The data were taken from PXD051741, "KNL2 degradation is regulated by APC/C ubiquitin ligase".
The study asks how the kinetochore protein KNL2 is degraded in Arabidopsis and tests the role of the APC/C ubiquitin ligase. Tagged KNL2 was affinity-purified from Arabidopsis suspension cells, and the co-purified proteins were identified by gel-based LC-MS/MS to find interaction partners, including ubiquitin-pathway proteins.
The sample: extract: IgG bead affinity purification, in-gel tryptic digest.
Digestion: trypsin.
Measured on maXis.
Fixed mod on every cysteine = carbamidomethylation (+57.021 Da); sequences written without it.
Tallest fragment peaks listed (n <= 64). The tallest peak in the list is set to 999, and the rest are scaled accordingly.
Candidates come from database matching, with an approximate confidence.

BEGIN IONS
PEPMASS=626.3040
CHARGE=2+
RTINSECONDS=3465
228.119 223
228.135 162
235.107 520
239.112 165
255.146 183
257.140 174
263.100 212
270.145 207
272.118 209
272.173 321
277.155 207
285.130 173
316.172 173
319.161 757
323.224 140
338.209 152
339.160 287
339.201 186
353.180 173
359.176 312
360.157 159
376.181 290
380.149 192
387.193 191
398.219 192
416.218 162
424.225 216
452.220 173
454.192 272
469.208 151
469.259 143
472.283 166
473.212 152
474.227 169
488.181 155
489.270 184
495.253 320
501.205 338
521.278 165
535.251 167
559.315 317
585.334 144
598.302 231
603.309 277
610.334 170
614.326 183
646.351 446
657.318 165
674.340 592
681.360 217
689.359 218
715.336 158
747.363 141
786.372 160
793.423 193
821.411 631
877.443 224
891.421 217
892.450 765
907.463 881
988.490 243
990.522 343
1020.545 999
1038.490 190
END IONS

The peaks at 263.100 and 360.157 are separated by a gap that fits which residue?
The gap comes to 97.057. The residue that fits is proline (P), residue mass 97.053.

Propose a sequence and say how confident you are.
DFPAFANLGN[Deamidated]GK
How sure: highly likely
Other contenders: n/a

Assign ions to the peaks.
* 235.11 = a2
* 263.10 = b2
* 319.16 = y3
* 360.16 = b3
* 376.18 = y4
* 489.27 = y5
* 495.25 = y10++
* 603.31 = y6
* 614.33 = PAFANL internal
* 657.32 = y7-NH3
* 674.34 = y7
* 821.41 = y8
* 892.45 = y9

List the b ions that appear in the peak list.
b2 and b3.

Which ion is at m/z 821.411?
The signal at m/z 821.411 is annotated y8: the last 8 residues (FANLGNGK), charge 1+.